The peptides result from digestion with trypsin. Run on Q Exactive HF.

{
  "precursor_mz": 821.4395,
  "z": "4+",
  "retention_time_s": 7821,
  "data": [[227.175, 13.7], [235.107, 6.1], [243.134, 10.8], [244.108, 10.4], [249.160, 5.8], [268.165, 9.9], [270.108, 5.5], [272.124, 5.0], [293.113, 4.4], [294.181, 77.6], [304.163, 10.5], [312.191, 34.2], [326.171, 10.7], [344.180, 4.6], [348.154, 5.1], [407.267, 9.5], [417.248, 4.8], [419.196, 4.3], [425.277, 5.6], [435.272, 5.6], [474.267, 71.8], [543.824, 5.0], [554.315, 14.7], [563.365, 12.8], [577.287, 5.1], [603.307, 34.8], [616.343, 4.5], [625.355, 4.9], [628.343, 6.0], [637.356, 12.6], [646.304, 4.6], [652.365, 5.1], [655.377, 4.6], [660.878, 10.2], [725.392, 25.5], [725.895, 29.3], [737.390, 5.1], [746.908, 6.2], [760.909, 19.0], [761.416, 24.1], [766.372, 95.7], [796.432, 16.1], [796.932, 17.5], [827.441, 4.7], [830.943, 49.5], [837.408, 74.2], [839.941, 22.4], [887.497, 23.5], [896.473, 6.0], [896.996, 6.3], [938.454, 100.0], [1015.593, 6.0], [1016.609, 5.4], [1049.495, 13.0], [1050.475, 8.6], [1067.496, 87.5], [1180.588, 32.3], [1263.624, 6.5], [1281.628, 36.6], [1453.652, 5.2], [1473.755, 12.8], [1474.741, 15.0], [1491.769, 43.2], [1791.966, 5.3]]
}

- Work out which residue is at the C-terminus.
  R, arginine.

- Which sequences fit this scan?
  {"LLAHKPQNLSFAEAASLPLTLETAYEGLER": 0.99}

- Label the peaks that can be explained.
  b2 at 227.175, int SF at 235.107, int LE at 243.134, int AEA at 272.124, int YE at 293.113, int PLT-H2O at 294.181, y2 at 304.163, int PLT at 312.191, int TLE-H2O at 326.171, int TLE at 344.180, int FAE at 348.154, y3 at 417.248, int LPLT at 425.277, b4 at 435.272, y4 at 474.267, int PLTLE at 554.315, b5 at 563.365, y5 at 603.307, b11-H2O(2+) at 616.343, b11(2+) at 625.355, b12-NH3(2+) at 652.365, b12(2+) at 660.878, b13(2+) at 725.392, b13(2+)+i at 725.895, y13-H2O(2+) at 737.390, b14(2+) at 760.909, b14(2+)+i at 761.416, y6 at 766.372, b15(2+) at 796.432, b15(2+)+i at 796.932, b16-H2O(2+) at 830.943, y7 at 837.408, b16(2+) at 839.941, b17-H2O(2+) at 887.497, b17(2+) at 896.473, y8 at 938.454, b9 at 1015.593, y9-H2O at 1049.495, y9-NH3 at 1050.475, y9 at 1067.496, y10 at 1180.588, y11-H2O at 1263.624, y11 at 1281.628, y13-H2O at 1473.755, y13-NH3 at 1474.741, y13 at 1491.769, b17 at 1791.966

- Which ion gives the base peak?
  The identity of the m/z 938.454 peak is y8: the last 8 residues (TAYEGLER), charge 1+.

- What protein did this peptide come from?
  Enoyl reductase (ER) domain-containing protein (GLYMA_16G073600, I1MLW9), residues 125 to 154 (other genes whose proteins hold it: 2).